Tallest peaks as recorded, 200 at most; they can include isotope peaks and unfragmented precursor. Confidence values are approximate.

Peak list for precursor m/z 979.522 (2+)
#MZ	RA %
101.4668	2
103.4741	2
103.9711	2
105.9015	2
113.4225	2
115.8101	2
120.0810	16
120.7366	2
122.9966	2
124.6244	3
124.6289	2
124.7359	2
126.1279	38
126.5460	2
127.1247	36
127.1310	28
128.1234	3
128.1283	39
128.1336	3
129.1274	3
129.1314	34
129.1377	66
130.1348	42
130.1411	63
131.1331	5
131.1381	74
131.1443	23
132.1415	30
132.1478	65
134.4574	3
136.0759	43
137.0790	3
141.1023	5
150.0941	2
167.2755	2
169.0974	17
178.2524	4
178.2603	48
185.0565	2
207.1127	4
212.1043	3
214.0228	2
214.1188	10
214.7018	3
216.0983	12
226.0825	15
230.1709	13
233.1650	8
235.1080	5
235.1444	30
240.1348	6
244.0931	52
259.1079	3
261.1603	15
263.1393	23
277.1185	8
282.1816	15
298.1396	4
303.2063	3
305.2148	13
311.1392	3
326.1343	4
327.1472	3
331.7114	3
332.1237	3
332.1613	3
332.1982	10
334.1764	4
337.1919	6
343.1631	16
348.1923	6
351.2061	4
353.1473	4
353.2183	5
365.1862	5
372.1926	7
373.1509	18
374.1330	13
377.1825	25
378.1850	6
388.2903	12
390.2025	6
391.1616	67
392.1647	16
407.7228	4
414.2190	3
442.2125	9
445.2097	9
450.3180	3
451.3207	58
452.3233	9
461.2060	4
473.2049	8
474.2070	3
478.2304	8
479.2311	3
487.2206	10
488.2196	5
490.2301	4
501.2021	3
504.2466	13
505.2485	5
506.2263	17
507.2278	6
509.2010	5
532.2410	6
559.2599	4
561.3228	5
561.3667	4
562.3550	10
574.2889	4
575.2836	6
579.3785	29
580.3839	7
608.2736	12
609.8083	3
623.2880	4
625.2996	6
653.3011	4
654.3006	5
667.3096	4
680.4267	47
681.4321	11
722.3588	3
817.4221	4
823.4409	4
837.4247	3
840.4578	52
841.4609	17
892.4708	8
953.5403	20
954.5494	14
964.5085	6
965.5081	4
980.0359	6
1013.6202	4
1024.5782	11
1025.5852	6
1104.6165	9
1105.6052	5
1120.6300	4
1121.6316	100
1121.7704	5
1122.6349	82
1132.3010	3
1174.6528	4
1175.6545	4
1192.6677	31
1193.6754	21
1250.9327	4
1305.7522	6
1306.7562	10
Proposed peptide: YVNEFLAPALC(cam)TQK(tmtpro)
Reliability: high, 99%
Elemental formula: C83[13C]7H141N19[15N]2O25S
Theoretical neutral mass: 1957.0304 Da
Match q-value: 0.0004
Source protein: phosphopyruvate hydratase (Eno1, B0QZL1)
Location: 68-81
Order taken from the database: Y1-V2
Peaks accounted for:
imm. F	120.0810
reporter	126.1279
reporter	127.1247
reporter	127.1310
reporter	128.1234
reporter	128.1283
reporter	128.1336
reporter	129.1274
reporter	129.1314
reporter	129.1377
reporter	130.1348
reporter	130.1411
reporter	131.1331
reporter	131.1381
reporter	131.1443
reporter	132.1415
reporter	132.1478
imm. Y	136.0759
imm. Y M+1	137.0790
int AP-CO	141.1023
int AP	169.0974
int VN	214.1188
int NE-CO	216.0983
int NE-H2O	226.0825
int FL-CO	233.1650
a2+	235.1444
int APA	240.1348
int NE	244.0931
int EF-H2O	259.1079
int FL	261.1603
b2+	263.1393
int EF	277.1185
int LAP	282.1816
tag ion	305.2148
int FLA	332.1982
int VNE	343.1631
int LAPA	353.2183
int EFL-H2O	372.1926
int NEF-H2O	373.1509
b3+	377.1825
b3+ M+1	378.1850
int EFL	390.2025
int NEF	391.1616
int NEF M+1	392.1647
int PALC(cam)	442.2125
y1+	451.3207
y1+ M+1	452.3233
a4+	478.2304
a4+ M+1	479.2311
int VNEF	490.2301
int NEFL	504.2466
int NEFL M+1	505.2485
b4+	506.2263
b4+ M+1	507.2278
y7++	561.3228
y2-H2O+	561.3667
y2-NH3+	562.3550
y2+	579.3785
y2+ M+1	580.3839
y3+	680.4267
y3+ M+1	681.4321
y4+	840.4578
y4+ M+1	841.4609
y5+	953.5403
y5+ M+1	954.5494
y6+	1024.5782
y6+ M+1	1025.5852
y7+	1121.6316
y7+ M+1	1122.6349
y8-H2O+	1174.6528
y8-H2O+ M+1	1175.6545
y8+	1192.6677
y8+ M+1	1193.6754
y9+	1305.7522

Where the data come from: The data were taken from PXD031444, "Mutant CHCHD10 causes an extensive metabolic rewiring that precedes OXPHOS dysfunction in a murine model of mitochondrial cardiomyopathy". The sample originates from Mus musculus. The sample: material: heart. Digestion was done with trypsin. Acquisition details: instrument Orbitrap Fusion Lumos, fragmentation HCD.